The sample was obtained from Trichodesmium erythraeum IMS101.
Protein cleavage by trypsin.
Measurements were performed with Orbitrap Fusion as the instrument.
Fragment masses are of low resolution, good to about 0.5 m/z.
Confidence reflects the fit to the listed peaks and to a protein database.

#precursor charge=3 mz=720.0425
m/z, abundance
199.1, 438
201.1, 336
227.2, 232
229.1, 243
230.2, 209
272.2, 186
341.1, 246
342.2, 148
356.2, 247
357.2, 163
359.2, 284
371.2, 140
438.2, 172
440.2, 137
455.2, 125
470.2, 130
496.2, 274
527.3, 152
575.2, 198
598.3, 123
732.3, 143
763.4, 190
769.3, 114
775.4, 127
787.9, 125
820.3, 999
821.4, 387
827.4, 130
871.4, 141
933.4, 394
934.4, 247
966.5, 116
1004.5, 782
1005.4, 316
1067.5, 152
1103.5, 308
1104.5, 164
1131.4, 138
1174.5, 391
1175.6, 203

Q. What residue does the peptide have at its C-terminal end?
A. Lysine, i.e. K.

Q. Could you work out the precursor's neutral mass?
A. Neutral mass: 2157.106 Da; formula: (m/z − 1.00728) × 3.

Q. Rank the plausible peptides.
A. VEQTQVDALAVAIGTSHGAYK, probability 99%

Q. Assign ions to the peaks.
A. 201.1: a2; 229.1: b2; 438.2: y4; 440.2: b4-H2O; 575.2: y5; 763.4: y7; 820.3: y8; 821.4: y8 iso1; 871.4: b8; 933.4: y9; 934.4: y9 iso1; 966.5: b9-H2O; 1004.5: y10; 1005.4: y10 iso1; 1103.5: y11; 1104.5: y11 iso1; 1174.5: y12; 1175.6: y12 iso1

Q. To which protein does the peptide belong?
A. Fructose-1,6-bisphosphate aldolase (Tery_4099, Q10XB7), residues 182 to 202.

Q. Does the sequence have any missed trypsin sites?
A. It has none.

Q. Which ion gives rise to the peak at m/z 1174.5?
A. m/z 1174.5 is assigned as y12, that is, the last 12 residues (AVAIGTSHGAYK), charge 1+.

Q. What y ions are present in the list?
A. y4, y5, y7, y8, y9, y10, y11 and y12.